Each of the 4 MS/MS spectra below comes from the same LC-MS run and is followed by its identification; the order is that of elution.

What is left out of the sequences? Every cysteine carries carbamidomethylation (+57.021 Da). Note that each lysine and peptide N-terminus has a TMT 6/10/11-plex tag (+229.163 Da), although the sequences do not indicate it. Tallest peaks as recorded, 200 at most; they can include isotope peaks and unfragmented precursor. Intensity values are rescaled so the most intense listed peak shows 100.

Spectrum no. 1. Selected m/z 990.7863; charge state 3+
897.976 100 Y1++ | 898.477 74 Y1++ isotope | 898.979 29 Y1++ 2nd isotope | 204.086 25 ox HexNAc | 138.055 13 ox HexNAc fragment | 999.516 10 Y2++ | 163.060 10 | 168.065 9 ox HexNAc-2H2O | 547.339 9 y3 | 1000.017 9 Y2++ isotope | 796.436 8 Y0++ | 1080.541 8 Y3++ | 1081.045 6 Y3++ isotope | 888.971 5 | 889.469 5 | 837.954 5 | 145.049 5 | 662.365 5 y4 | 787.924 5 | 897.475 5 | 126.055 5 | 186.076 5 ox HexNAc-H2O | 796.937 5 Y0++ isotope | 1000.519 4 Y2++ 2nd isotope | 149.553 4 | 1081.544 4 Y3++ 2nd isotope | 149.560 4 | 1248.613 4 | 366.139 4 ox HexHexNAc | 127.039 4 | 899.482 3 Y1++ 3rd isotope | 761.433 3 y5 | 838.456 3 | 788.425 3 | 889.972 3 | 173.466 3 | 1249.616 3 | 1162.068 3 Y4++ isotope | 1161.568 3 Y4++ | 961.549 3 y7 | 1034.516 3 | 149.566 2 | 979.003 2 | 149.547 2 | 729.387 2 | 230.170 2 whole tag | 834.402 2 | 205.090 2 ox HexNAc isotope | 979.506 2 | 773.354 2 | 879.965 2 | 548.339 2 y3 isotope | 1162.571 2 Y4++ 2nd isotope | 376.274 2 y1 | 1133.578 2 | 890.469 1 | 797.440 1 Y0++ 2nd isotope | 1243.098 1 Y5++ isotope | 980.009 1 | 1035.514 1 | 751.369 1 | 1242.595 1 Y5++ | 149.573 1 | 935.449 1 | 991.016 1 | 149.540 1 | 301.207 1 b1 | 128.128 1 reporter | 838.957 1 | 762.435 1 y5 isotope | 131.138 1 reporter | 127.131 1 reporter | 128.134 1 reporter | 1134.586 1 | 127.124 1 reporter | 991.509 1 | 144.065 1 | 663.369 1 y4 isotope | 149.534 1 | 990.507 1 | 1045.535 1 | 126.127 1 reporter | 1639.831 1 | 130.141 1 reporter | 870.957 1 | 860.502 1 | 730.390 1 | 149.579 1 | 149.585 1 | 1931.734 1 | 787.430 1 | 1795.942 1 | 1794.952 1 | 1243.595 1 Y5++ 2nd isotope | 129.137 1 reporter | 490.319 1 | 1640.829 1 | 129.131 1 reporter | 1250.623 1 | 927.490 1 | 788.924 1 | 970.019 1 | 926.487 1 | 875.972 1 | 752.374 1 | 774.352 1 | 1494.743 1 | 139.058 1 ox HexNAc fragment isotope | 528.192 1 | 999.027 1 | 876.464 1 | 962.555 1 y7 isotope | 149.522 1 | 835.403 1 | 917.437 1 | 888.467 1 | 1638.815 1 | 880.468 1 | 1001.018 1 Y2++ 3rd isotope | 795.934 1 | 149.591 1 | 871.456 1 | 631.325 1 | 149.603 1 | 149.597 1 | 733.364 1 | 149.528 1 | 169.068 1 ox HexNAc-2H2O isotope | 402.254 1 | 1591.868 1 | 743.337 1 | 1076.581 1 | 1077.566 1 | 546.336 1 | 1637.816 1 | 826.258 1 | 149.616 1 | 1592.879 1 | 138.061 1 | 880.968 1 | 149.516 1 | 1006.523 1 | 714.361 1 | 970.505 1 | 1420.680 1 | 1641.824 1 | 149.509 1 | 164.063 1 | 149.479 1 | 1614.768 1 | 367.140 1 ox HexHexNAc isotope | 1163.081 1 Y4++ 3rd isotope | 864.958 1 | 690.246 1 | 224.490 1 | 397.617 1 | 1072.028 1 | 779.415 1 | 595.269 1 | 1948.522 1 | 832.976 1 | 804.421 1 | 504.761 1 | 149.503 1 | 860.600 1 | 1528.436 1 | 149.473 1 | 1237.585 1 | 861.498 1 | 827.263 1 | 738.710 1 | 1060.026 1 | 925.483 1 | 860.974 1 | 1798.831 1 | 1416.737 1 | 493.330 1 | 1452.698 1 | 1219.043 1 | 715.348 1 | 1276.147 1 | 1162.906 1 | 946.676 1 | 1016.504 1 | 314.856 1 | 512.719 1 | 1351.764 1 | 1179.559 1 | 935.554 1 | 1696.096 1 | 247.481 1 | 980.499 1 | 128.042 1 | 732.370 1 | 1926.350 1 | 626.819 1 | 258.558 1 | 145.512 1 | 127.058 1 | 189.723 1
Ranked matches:
- ATN[+1378.4757]DTVVDGNK - 0.90
Modified residues: an N-glycan of composition HexNAc2Hex6 on N3
Formula: C113[13C]8H202N18[15N]2O64
Neutral mass: 2969.337 Da

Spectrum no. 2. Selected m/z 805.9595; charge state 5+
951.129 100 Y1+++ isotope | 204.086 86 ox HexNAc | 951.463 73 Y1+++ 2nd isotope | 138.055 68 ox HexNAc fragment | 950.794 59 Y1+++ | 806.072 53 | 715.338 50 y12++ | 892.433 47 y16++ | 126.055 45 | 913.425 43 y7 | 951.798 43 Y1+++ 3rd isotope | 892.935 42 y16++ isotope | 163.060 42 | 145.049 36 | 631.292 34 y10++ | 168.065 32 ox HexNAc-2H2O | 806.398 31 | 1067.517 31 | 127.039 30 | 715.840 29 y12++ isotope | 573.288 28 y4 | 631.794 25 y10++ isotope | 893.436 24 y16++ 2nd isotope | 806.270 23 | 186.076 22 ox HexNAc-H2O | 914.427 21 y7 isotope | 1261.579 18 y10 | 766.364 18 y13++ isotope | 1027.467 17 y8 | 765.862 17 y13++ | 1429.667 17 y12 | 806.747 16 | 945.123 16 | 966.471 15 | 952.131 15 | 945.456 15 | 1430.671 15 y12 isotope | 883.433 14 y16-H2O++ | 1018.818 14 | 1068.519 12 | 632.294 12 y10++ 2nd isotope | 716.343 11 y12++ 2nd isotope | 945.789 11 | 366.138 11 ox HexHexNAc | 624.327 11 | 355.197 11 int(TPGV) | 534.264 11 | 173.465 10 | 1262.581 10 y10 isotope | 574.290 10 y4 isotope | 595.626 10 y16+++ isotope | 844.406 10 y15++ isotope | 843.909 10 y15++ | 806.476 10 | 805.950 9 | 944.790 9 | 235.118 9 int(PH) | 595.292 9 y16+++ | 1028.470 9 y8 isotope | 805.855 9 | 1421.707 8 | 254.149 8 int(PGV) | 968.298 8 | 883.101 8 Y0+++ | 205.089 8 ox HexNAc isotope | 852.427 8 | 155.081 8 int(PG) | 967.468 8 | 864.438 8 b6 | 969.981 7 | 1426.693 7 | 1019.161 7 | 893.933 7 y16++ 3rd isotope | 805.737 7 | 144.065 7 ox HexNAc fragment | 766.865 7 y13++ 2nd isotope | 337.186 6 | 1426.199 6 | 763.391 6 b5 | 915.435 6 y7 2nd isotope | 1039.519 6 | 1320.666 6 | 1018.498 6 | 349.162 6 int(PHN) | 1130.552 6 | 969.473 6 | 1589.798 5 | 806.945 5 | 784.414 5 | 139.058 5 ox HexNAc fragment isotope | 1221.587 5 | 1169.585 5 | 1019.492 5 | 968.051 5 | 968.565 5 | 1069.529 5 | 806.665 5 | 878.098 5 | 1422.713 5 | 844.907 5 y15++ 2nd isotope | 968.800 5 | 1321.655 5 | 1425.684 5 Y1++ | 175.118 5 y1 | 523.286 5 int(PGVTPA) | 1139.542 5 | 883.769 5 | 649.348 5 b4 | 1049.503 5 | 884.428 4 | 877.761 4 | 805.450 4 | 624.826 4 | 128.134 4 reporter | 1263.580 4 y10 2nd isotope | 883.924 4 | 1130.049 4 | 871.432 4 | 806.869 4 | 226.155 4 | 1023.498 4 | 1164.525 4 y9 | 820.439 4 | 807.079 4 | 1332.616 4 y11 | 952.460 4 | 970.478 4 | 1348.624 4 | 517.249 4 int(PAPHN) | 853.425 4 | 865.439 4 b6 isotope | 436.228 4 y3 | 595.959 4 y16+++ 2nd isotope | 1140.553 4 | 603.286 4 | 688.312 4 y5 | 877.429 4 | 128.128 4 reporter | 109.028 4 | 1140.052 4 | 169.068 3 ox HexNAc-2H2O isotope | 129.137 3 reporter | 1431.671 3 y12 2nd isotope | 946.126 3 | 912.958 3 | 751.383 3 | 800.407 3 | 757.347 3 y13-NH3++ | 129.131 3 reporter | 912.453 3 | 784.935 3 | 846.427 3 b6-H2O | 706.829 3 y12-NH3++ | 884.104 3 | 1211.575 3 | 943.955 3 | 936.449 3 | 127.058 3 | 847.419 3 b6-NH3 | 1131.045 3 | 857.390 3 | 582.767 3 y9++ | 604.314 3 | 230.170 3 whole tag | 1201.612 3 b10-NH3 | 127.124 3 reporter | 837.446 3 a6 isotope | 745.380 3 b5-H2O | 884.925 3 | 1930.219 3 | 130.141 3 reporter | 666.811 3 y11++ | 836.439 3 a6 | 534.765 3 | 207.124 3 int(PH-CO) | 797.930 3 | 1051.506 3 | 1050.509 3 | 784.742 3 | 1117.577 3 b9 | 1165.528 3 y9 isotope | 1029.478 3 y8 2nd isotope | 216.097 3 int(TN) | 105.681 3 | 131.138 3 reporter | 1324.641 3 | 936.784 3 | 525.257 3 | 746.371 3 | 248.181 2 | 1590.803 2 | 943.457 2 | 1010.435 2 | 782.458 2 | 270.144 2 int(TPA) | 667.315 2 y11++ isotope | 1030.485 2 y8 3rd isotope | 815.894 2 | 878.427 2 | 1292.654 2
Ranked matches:
- GN[+1378.4757]FTNTPGVTPAPHNPQDHFNR - 0.90
Modified residues: an N-glycan of composition HexNAc2Hex6 on N2
Formula: C165[13C]4H258N37[15N]O75
Neutral mass: 4024.761 Da

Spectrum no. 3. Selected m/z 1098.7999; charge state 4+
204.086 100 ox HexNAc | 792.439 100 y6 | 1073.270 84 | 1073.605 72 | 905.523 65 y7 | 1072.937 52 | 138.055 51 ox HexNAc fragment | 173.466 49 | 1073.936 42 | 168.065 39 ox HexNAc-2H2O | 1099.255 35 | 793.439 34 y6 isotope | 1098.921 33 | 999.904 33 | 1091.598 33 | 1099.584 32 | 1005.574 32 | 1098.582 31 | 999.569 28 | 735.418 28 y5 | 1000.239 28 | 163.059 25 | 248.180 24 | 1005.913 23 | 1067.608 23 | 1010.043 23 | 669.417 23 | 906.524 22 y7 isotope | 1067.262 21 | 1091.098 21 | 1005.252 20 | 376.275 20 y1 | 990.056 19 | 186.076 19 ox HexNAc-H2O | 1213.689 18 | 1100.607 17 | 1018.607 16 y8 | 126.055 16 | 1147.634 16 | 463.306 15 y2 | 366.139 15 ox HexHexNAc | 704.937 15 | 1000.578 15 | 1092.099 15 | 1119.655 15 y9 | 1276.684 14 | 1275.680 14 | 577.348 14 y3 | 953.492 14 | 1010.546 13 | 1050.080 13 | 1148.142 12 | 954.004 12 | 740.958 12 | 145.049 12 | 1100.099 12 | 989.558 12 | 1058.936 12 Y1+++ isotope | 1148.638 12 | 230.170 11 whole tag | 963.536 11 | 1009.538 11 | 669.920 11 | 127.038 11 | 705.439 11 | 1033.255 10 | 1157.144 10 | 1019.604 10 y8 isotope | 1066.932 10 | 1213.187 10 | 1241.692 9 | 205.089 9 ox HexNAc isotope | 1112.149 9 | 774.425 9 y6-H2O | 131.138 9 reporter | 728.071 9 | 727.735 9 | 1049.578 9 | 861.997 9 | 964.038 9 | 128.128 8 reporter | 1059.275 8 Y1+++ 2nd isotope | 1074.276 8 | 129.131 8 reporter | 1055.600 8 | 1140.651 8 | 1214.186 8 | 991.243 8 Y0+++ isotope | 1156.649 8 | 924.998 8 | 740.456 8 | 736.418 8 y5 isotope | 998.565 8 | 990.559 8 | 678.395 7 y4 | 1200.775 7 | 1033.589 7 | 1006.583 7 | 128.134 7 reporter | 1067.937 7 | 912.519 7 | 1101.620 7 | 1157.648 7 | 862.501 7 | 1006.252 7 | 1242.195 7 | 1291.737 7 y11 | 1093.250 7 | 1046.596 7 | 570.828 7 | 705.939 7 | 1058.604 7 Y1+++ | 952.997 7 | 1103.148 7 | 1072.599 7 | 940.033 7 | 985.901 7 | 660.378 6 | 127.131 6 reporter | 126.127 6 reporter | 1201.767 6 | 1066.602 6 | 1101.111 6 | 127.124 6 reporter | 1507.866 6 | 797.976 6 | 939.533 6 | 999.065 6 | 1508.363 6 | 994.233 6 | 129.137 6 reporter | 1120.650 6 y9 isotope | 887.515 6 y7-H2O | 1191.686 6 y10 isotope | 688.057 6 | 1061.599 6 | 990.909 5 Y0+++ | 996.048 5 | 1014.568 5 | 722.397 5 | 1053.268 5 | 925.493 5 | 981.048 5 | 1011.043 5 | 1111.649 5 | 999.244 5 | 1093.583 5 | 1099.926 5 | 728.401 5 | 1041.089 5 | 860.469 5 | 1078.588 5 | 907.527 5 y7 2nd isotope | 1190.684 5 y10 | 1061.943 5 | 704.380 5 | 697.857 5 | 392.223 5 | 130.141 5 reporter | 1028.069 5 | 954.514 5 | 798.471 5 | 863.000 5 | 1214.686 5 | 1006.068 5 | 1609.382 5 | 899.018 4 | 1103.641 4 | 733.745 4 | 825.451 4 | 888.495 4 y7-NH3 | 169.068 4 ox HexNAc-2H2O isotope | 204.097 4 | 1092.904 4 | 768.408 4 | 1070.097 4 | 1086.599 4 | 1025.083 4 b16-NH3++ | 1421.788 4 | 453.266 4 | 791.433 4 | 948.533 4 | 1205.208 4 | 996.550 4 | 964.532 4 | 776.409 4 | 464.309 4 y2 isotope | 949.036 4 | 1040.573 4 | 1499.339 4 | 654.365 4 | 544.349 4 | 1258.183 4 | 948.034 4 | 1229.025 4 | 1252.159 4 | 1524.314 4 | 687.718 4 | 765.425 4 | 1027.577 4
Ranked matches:
- KLSGVTIHAANETATILGGTNSK with an N-glycan of about 1419 Da, composition not settled, taking the precursor as the M+2 isotope peak - 0.90
Neutral mass: 4391.170 Da

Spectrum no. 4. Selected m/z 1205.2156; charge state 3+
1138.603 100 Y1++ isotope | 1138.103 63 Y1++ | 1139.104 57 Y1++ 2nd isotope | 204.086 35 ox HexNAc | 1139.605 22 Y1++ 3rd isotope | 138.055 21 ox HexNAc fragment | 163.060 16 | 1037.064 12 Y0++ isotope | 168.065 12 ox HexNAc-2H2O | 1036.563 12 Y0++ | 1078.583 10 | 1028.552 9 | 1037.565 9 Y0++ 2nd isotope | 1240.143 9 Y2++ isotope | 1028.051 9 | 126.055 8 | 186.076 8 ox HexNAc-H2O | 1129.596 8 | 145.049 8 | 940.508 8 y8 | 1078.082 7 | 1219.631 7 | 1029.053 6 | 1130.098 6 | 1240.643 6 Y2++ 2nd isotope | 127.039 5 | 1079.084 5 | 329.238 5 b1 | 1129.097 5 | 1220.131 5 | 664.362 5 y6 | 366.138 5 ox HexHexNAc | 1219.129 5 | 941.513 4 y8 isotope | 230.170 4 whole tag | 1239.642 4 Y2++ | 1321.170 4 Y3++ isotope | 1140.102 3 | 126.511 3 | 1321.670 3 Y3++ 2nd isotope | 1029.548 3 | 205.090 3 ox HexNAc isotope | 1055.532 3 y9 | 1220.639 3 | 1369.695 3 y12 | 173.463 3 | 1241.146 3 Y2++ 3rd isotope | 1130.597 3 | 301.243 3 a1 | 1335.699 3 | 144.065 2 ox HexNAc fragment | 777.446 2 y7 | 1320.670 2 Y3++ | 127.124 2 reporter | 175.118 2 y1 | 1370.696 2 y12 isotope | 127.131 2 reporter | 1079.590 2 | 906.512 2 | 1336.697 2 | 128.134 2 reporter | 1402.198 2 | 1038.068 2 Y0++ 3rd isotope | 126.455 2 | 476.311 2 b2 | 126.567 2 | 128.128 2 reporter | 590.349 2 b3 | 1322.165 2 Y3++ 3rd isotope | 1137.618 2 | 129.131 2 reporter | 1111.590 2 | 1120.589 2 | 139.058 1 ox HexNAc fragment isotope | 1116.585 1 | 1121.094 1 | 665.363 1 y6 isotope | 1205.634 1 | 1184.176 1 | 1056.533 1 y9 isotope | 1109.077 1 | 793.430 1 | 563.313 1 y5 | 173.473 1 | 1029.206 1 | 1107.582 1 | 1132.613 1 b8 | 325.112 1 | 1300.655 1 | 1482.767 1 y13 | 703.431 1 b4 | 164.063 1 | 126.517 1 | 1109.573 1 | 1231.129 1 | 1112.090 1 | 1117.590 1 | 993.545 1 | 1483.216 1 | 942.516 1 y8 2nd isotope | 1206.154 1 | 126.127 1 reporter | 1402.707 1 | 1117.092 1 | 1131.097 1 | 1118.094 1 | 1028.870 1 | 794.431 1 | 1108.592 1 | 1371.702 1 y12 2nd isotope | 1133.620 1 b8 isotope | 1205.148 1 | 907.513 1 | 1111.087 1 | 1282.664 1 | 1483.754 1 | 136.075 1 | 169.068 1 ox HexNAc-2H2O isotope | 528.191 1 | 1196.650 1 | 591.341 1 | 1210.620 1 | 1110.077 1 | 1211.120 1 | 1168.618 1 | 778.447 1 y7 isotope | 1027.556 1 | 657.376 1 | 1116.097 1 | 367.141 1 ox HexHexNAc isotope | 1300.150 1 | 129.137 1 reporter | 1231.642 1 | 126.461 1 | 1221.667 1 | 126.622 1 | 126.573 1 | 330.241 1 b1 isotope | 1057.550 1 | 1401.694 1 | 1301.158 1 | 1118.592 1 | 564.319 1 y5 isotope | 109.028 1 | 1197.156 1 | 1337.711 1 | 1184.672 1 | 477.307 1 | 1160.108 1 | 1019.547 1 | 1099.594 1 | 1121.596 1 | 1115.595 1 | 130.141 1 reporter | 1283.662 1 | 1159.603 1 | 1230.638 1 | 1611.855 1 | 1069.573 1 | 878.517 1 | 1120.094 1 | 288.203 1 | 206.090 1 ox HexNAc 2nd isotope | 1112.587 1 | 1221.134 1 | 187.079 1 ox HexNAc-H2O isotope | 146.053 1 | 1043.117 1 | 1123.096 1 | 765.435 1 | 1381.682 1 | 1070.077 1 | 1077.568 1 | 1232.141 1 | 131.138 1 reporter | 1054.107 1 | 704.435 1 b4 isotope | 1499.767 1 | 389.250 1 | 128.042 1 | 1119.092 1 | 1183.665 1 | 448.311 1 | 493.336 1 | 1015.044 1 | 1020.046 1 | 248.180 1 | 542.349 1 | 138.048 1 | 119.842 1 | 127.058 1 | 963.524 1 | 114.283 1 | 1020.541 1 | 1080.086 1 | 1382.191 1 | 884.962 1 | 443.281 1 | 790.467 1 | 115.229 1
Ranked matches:
- VFN[+1540.5285]ISNLDYITSSTLR as its M+1 isotope - 0.90
Modified residues: an N-glycan of composition HexNAc2Hex7 on N3
Formula: C148[13C]4H247N24[15N]O74
Neutral mass: 3612.625 Da (M+1 peak)

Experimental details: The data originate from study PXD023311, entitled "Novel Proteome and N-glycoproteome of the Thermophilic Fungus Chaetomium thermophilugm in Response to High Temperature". Species of origin: Thermochaetoides thermophila. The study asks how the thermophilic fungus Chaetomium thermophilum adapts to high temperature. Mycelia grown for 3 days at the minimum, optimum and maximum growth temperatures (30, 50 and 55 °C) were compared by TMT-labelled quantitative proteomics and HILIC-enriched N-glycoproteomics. Experimental condition: strain: CGMCC 3.17990; material: mycelium; medium: CCM medium; time: 3 days growth; temperature: 30, 50 and 55 °C mixed in one TMT set; fraction: 5. The protease used was trypsin. These are HCD spectra acquired on Q Exactive Plus.